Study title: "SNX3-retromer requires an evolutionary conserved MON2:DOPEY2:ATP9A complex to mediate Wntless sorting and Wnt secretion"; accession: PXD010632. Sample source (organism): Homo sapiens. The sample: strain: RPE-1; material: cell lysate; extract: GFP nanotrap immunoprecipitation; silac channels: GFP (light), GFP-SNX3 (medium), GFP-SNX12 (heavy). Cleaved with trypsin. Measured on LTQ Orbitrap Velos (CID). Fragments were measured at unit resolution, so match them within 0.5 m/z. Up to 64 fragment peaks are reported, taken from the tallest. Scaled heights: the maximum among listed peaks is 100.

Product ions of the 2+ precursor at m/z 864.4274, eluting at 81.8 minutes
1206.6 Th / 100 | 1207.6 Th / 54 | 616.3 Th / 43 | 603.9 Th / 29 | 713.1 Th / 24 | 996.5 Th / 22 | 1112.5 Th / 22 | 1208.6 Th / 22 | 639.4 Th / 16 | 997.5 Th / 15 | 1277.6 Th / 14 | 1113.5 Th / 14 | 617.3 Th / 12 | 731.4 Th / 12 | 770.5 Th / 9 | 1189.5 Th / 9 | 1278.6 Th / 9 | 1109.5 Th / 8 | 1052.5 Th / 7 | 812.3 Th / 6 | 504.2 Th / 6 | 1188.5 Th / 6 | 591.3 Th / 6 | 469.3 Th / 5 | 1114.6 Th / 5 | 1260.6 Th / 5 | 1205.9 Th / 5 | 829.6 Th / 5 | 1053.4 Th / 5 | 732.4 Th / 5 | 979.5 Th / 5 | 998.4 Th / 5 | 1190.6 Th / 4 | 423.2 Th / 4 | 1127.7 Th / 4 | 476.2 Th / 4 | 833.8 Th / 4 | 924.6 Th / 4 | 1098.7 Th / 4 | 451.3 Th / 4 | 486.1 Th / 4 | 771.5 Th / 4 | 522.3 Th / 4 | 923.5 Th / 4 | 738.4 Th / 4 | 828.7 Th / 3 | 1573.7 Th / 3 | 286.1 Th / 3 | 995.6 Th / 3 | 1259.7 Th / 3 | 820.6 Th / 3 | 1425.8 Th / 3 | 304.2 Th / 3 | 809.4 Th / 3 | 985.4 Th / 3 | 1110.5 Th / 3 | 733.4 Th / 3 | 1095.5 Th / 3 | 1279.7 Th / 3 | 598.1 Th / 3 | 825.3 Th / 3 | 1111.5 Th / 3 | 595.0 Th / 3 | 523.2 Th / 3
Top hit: STDFAPIK[Label:13C(6)15N(2)]EDFGQEK[Label:13C(6)15N(2)] (prob. 0.99)
Elemental formula: C64[13C]12H114N14[15N]4O27 | Theoretical neutral mass: 1726.8385 Da | Backbone bonds with an ion: 10 of 14 | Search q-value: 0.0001 | Taxon: Homo sapiens | Precursor neutral mass: 1726.840 Da | Order taken from the database: S1-T2, K8-E9, G12-E14
Matched peaks: 1206.6 is y10, 1207.6 is y10 isotope, 616.3 is y5, 603.9 is y10++, 713.1 is y12++, 996.5 is y8, 1112.5 is b10, 639.4 is y11++, 1277.6 is y11, 1113.5 is b10 isotope, 617.3 is y5 isotope, 731.4 is y6, 770.5 is y13++, 1189.5 is y10-NH3, 1278.6 is y11 isotope, 1109.5 is y9, 504.2 is b5-H2O, 1188.5 is y10-H2O, 591.3 is a6, 469.3 is y4, 1260.6 is y11-NH3, 1190.6 is y10-NH3 isotope, 423.2 is a4, 522.3 is b5, 1573.7 is b14, 286.1 is b3-H2O, 304.2 is b3, 1110.5 is y9 isotope, 1095.5 is b10-NH3